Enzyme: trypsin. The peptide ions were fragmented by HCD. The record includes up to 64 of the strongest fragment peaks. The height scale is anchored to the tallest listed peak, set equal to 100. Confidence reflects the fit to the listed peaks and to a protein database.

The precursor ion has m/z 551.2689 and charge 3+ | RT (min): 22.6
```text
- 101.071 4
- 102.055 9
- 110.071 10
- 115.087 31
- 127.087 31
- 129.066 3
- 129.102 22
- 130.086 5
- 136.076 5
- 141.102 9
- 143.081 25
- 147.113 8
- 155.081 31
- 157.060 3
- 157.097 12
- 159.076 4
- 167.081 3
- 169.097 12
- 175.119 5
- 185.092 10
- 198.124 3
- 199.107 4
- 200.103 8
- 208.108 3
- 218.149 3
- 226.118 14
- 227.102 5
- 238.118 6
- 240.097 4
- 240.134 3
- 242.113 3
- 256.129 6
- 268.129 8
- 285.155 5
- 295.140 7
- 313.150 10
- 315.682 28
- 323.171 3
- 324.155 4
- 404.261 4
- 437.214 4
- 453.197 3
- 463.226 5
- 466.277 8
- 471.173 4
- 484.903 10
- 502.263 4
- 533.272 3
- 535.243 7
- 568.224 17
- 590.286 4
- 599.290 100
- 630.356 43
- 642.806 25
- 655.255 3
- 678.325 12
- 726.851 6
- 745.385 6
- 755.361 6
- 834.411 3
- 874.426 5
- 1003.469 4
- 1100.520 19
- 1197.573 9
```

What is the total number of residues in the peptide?
16 residues in total.

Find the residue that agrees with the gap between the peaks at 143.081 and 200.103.
The gap comes to 57.022. The residue that fits is glycine (G), residue mass 57.021.

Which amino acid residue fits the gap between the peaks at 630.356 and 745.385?
Peak-to-peak difference 115.029; matches aspartate (D), residue mass 115.027.

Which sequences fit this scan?
1. AAGPASPPEEDPERTK (high)

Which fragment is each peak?
- y1, 147.113
- y3, 404.261
- y5, 630.356
- y5++, 315.682
- y6, 745.385
- y7, 874.426
- y8, 1003.469
- y9, 1100.520
- y10, 1197.573
- y10++, 599.290
- y11++, 642.806
- y12++, 678.325
- y13++, 726.851
- y13+++, 484.903
- y14++, 755.361
- b2, 143.081
- b3, 200.103
- y1-H2O, 129.102
- y1-NH3, 130.086
- y10-H2O++, 590.286
- b6-H2O, 437.214
- a2, 115.087
- internal AG-CO, 101.071
- internal GP-CO, 127.087
- internal AG, 129.066
- internal PA-CO, 141.102
- internal GP, 155.081
- internal SP-CO, 157.097
- internal AS, 159.076
- internal SP-H2O, 167.081
- internal PA, 169.097
- internal SP, 185.092
- internal PE-CO, 199.107
- internal AGP, 226.118
- internal PE, 227.102
- internal PAS-H2O, 238.118
- internal PAS, 256.129
- internal GPAS, 313.150
- internal PPE, 324.155
- internal PPEE, 453.197
- internal PEED, 471.173
- internal PPEED, 568.224
- immonium E, 102.055